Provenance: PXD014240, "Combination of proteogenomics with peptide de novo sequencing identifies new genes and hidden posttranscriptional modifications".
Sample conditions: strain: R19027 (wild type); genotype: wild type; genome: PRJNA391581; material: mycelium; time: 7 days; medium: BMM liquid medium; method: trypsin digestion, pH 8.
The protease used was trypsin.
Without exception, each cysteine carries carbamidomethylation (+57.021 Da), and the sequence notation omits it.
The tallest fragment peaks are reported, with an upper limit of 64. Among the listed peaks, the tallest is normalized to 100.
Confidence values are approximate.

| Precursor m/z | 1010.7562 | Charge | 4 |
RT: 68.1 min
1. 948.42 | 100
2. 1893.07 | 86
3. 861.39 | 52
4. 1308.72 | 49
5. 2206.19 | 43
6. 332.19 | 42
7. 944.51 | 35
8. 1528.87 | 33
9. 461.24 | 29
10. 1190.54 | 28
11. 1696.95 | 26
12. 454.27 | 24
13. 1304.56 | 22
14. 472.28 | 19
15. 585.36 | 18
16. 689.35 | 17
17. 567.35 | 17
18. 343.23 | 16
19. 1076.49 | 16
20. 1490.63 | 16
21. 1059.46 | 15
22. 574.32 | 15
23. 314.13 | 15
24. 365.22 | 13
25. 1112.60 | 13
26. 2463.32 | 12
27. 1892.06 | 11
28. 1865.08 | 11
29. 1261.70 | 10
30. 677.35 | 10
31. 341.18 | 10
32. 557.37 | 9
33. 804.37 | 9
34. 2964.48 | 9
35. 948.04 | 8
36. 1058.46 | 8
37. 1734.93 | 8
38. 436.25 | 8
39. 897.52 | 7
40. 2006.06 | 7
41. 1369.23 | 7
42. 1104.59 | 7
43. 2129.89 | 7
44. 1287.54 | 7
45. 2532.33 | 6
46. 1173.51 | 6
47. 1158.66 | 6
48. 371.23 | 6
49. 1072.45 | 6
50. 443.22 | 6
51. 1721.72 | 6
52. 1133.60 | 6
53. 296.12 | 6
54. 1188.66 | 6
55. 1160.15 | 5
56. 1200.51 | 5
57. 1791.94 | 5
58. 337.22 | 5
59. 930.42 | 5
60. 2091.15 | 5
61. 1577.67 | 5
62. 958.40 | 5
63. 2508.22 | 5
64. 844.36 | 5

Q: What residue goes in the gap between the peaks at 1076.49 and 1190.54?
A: The interval measures 114.05 and matches asparagine (N), residue mass 114.04.

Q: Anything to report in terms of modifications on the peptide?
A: Modifications to report: none.

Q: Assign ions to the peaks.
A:
m/z 332.19: y3
m/z 461.24: y4
m/z 574.32: y5
m/z 689.35: y6
m/z 804.37: y7
m/z 861.39: y8
m/z 948.42: y9
m/z 1076.49: y10
m/z 1190.54: y11
m/z 1304.56: y12
m/z 1490.63: y14
m/z 1577.67: y15
m/z 1721.72: y17
m/z 371.23: b4
m/z 472.28: b5
m/z 585.36: b6
m/z 1133.60: b10
m/z 1261.70: b11
m/z 1528.87: b14
m/z 1696.95: b16
m/z 897.52: b17^2+
m/z 1893.07: b18
m/z 2091.15: b20
m/z 2206.19: b21
m/z 1160.15: b22^2+
m/z 1188.66: b23^2+
m/z 2463.32: b24
m/z 2964.48: b29
m/z 443.22: y4-18
m/z 844.36: y8-17
m/z 930.42: y9-18
m/z 1058.46: y10-18
m/z 1059.46: y10-17
m/z 1173.51: y11-17
m/z 1287.54: y12-17
m/z 2129.89: y21-18
m/z 454.27: b5-18
m/z 567.35: b6-18
m/z 2532.33: b25-18
m/z 343.23: a4
m/z 1865.08: a18
m/z 296.12: int(PTD-18)
m/z 314.13: int(PTD)
m/z 365.22: int(PAVP)
m/z 436.25: int(PAVPA)
m/z 677.35: int(PWQHK)

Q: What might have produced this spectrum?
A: LSGITLPWQHKPAVPAPVPTDLGSSGENNQSGDDLEANK, 99%

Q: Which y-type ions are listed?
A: y3, y4, y5, y6, y7, y8, y9, y10, y11, y12, y14, y15 and y17.

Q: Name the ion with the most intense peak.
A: The signal at m/z 948.42 corresponds to y9, namely the last 9 residues (SGDDLEANK), charge 1+.